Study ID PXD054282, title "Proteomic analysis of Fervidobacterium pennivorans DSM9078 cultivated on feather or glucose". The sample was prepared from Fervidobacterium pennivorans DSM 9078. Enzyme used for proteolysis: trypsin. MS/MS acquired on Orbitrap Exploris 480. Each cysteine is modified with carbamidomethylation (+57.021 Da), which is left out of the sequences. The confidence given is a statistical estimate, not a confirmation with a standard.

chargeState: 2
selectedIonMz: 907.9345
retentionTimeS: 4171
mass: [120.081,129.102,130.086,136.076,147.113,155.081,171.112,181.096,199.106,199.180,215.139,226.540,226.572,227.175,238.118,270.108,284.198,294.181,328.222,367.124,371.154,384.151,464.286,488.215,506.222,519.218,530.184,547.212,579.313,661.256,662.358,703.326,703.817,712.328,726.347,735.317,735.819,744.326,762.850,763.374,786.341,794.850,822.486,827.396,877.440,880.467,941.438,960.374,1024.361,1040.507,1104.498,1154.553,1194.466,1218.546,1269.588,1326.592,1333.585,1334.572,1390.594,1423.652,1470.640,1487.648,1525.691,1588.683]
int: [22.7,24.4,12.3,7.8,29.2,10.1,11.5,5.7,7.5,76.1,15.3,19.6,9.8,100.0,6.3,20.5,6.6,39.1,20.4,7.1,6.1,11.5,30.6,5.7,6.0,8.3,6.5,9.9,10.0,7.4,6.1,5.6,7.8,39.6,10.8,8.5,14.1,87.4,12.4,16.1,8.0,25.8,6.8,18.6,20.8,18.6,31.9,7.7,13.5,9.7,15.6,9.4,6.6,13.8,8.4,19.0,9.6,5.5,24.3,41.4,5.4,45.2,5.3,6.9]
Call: ILTPGDNYNTM[Oxidation]DGLFK
Conf.: 99%
Could also be: none found
Modified residues: oxidation on M11
Chemical formula: C80H123N19O27S
Calculated mass: 1813.8557 Da
Share of listed intensity explained: 83%
Cleavages seen: 12 of 15
Protein match: Maltose-binding periplasmic protein (Ferpe_0984, H9UC51)
Position in protein: 223-238
Order not shown by the fragments: G5-D6, G13-L14
Interpreted peaks: 120.081 = imm(F); 129.102 = y1-H2O+; 130.086 = y1-NH3+; 136.076 = imm(Y); 147.113 = y1+; 155.081 = int. PG; 171.112 = int. GL; 181.096 = int. TP-H2O; 199.106 = int. TP; 199.180 = a2+; 215.139 = int. LT; 227.175 = b2+; 270.108 = int. PGD; 294.181 = y2+; 328.222 = b3+; 371.154 = int. TPGD; 384.151 = int. PGDN; 464.286 = y4+; 547.212 = int. PGDNY; 579.313 = y5+; 661.256 = int. PGDNYN; 712.328 = y13-CH4SO++; 726.347 = y6+; 735.317 = y13-H2O++; 735.819 = y13-NH3++; 744.326 = y13++; 762.850 = y14-CH4SO++; 786.341 = y14-NH3++; 794.850 = y14++; 827.396 = y7+; 877.440 = y8-CH4SO+; 941.438 = y8+; 1040.507 = y9-CH4SO+; 1104.498 = y9+; 1154.553 = y10-CH4SO+; 1218.546 = y10+; 1326.592 = y12-CH4SO+; 1390.594 = y12+; 1423.652 = y13-CH4SO+; 1487.648 = y13+; 1588.683 = y14+